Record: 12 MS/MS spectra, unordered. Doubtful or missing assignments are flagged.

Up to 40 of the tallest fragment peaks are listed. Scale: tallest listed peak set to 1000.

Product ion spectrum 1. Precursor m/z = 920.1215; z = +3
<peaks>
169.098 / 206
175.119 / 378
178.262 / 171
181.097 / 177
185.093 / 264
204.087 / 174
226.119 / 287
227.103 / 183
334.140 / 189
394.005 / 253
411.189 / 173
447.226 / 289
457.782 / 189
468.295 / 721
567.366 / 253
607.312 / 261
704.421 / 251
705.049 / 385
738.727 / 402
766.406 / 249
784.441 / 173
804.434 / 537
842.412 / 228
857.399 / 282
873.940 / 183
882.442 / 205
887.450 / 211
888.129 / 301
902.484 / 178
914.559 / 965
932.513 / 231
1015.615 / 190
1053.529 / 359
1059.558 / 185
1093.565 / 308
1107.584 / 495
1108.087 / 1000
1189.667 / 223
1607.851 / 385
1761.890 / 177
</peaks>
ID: unassigned

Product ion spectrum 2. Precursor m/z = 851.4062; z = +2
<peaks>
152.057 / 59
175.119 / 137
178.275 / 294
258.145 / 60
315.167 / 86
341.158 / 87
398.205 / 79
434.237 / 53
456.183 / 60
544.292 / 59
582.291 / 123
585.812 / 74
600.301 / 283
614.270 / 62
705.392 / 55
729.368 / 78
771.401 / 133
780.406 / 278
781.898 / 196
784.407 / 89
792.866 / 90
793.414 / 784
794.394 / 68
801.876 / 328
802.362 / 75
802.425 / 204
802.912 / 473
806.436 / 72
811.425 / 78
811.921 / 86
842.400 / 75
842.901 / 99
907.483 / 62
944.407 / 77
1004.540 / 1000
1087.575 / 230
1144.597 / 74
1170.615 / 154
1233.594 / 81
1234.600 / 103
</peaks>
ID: KADTTT[+79.9663]PTTSAITASR
Confidence in the match: fairly confident, 95%
Alternative assignments: none
Share of listed intensity explained: 38%
Interpreted peaks: y1 at 175.119, b3 at 315.167, b4-H2O at 398.205, y4 at 434.237, y11-H3PO4 2+ at 544.292, b6-H3PO4 at 600.301, y7 at 705.392, precursor-H3PO4 2+ at 802.425, y8 at 806.436, precursor-H2O 2+ at 842.400, precursor-NH3 2+ at 842.901, y9 at 907.483, y10 at 1004.540, y11-H3PO4 at 1087.575

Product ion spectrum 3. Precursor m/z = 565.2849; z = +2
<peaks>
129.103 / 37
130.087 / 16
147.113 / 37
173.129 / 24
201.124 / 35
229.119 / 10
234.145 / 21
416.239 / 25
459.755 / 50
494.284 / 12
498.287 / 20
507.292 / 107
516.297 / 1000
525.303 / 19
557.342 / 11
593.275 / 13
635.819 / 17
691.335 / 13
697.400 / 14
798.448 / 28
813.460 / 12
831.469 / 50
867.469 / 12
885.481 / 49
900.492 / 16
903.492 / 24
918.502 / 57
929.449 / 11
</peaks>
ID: LSSLRAS[+79.9663]TSK
Confidence in the match: leaning, 75%
Alternative assignments: LSSLRAST[+79.9663]SK (doubtful, 10%); LSS[+79.9663]LRASTSK (doubtful, 10%)
Positional isomers that this scan does not fully resolve.
Interpreted peaks under the best match: y1-H2O at 129.103, y1-NH3 at 130.087, y1 at 147.113, a2 at 173.129, b2 at 201.124, y2 at 234.145, y8-H3PO4 2+ at 416.239, y9-H3PO4 2+ at 459.755, precursor-H3PO4 2+ at 516.297, b5 at 557.342, b7-H3PO4 at 697.400, b8-H3PO4 at 798.448, y8-H3PO4 at 831.469, b9-H3PO4 at 885.481, y9-H3PO4 at 918.502, y8 at 929.449

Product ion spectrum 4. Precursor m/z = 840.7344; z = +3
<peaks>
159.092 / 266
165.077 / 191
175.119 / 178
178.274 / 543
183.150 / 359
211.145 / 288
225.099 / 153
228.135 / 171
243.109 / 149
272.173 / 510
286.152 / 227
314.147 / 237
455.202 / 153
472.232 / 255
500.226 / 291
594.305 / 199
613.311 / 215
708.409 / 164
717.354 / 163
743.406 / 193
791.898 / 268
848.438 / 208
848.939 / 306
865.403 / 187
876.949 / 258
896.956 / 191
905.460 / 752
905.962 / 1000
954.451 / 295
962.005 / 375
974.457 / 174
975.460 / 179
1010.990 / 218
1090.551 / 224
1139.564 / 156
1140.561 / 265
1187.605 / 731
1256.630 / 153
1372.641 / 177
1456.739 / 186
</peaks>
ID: no peptide assigned

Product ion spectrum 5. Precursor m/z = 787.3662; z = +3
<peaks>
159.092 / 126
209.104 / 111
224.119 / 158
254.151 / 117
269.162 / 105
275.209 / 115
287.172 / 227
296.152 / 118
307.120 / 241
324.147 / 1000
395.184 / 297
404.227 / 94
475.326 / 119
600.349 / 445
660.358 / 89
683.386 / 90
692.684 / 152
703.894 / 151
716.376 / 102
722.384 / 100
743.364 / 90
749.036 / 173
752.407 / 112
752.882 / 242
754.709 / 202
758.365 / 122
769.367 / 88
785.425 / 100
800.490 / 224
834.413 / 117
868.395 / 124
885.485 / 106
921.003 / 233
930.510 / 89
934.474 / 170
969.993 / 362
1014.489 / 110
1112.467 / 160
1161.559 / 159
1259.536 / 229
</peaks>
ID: no confident match

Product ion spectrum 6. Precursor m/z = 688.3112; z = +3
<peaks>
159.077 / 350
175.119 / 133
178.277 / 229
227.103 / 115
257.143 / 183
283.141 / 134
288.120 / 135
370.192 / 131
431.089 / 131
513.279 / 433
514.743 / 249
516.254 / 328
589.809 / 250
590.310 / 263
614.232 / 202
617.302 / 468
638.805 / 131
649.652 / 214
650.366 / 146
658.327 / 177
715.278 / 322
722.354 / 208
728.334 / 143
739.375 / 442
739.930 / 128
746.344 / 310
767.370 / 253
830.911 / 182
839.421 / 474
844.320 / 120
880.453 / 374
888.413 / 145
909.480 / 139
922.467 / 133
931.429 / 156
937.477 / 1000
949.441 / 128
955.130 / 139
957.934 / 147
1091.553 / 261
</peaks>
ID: SAEPRPELGPGQETGTNS[+79.9663]R
Confidence in the match: leaning, 65%
Alternative assignments: SAEPRPELGPGQETGT[+79.9663]NSR (doubtful, 30%)
Positional isomers that this scan does not fully resolve.
Interpreted peaks under the best match: b2 at 159.077, y1 at 175.119, int EP at 227.103, int PGQ at 283.141, b3 at 288.120, y10-H3PO4 2+ at 514.743, y5-H3PO4 at 516.254, y5 at 614.232, y6-H3PO4 at 617.302, int PRPELG at 650.366, y6 at 715.278, a7 at 739.375, y7-H3PO4 at 746.344, b7 at 767.370, y16-H3PO4 2+ at 839.421, y7 at 844.320, b8 at 880.453, y16 2+ at 888.413, a9 at 909.480, y9-H3PO4 at 931.429, b9 at 937.477, b11 at 1091.553

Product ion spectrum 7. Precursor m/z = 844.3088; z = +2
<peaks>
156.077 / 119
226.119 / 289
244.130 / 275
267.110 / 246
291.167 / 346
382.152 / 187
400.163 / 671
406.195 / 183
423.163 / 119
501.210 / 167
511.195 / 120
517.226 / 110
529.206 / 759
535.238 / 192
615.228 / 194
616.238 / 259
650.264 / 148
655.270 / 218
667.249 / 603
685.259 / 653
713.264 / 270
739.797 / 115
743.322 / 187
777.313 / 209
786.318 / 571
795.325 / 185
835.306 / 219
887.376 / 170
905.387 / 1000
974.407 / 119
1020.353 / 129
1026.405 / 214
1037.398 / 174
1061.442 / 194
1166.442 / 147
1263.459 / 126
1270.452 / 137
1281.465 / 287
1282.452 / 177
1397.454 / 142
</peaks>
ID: FDHESS[+79.9663]PGTDEDKSG
Confidence in the match: confident, 98%
Alternative assignments: none
Share of listed intensity explained: 67%
Interpreted peaks: int DK at 244.130, int HE at 267.110, y3 at 291.167, b3-H2O at 382.152, b3 at 400.163, y4 at 406.195, a4 at 501.210, b4-H2O at 511.195, y5-H2O at 517.226, b4 at 529.206, y5 at 535.238, int PGTDED at 615.228, b5 at 616.238, y6 at 650.264, b6-H3PO4 at 685.259, y13 2+ at 713.264, precursor-H3PO4 2+ at 795.325, precursor-H2O 2+ at 835.306, y9-H2O at 887.376, y9 at 905.387, y10-H3PO4 at 974.407, b9-H2O at 1020.353, y11-H3PO4 at 1061.442, y12-H2O at 1270.452, b12 at 1397.454

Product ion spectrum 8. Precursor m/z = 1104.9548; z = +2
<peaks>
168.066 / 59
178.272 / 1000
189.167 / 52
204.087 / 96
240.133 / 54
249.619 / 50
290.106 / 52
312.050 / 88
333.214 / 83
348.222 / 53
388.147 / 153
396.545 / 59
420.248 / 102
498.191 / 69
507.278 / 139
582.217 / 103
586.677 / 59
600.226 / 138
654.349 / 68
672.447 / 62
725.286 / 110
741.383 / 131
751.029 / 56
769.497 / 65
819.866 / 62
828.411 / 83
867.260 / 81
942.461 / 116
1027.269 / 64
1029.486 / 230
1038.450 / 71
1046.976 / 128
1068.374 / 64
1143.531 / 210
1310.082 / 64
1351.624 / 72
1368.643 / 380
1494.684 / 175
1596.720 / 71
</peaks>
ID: QSDGQTGS[+79.9663]PQNSNSSFSSSVK
Confidence in the match: confident, 98%
Alternative assignments: none
Share of listed intensity explained: 45%
Interpreted peaks: y3 at 333.214, b4 at 388.147, y4 at 420.248, b5-H2O at 498.191, y5 at 507.278, b6-NH3 at 600.226, y6 at 654.349, y7 at 741.383, y8 at 828.411, y9 at 942.461, y10 at 1029.486, y11 at 1143.531, y13-NH3 at 1351.624, y13 at 1368.643, y15-H3PO4 at 1494.684

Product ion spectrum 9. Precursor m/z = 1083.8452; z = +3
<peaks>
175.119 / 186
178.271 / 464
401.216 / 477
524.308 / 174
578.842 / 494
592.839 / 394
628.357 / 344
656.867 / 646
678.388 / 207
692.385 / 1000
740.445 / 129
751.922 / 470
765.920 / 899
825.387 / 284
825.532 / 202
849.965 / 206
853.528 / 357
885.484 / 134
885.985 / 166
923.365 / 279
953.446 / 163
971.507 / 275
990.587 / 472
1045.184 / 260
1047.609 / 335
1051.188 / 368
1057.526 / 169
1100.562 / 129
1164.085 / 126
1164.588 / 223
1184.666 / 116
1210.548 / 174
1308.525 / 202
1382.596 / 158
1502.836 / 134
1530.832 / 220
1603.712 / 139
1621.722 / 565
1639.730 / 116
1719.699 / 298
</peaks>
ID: none found

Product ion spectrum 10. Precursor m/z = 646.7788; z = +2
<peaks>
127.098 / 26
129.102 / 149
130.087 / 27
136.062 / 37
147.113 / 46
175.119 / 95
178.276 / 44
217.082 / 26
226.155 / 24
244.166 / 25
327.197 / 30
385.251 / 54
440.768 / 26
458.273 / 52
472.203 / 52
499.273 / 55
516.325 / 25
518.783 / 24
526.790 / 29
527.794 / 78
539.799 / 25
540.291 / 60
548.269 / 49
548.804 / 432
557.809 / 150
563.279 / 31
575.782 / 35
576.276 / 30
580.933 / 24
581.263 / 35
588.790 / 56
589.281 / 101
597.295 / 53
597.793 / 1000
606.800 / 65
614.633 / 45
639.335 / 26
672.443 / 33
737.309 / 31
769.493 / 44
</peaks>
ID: unidentified

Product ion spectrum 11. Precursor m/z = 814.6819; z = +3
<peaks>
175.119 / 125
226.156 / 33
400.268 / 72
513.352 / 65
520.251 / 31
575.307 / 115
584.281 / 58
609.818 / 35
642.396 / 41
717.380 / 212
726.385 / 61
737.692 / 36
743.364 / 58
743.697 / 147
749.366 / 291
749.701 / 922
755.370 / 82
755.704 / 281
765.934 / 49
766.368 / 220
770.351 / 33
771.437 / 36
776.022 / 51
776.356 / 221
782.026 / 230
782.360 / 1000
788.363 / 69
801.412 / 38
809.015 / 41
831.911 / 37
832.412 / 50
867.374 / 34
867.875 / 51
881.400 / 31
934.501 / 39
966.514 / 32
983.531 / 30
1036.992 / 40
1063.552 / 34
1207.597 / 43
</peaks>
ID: no peptide assigned

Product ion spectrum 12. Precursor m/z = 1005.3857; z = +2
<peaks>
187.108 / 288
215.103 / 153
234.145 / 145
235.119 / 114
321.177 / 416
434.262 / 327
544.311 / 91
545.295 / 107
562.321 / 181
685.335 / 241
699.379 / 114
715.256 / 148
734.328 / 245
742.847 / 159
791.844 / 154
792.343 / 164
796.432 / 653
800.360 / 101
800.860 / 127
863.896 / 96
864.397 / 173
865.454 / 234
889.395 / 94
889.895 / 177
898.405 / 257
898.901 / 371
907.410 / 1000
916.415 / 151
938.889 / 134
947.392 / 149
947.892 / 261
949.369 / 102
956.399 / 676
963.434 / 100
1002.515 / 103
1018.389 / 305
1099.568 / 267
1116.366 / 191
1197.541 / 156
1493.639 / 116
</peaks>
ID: DVDDGSGS[+79.9663]PHS[+79.9663]PHQLSSK
Confidence in the match: leaning, 65%
Alternative assignments: DVDDGS[+79.9663]GSPHS[+79.9663]PHQLSSK (doubtful, 30%)
Positional isomers that this scan does not fully resolve.
Interpreted peaks under the best match: a2 at 187.108, b2 at 215.103, y2 at 234.145, int PH at 235.119, y3 at 321.177, y4 at 434.262, y5-H2O at 544.311, y5-NH3 at 545.295, y5 at 562.321, y6 at 699.379, b8-H3PO4 at 715.256, y14-H3PO4 2+ at 734.328, y15-H3PO4 2+ at 791.844, y15-H3PO4 2+ M+1 at 792.343, y7 at 796.432, y8-H3PO4 at 865.454, b10-H3PO4 at 949.369, precursor-H3PO4 2+ at 956.399, y8 at 963.434, y9-H3PO4 at 1002.515, y10-H3PO4 at 1099.568, b11-H3PO4 at 1116.366, y10 at 1197.541

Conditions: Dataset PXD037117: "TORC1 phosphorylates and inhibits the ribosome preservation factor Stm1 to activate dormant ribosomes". The study's record names Saccharomyces cerevisiae and Homo sapiens. The study asks how TORC1 controls dormant ribosomes held by the preservation factor Stm1 under rapamycin or nitrogen starvation, and whether TORC1 phosphorylates Stm1 on re-feeding; the mammalian ortholog SERBP1 is also studied. Source instrument: Orbitrap Fusion Lumos.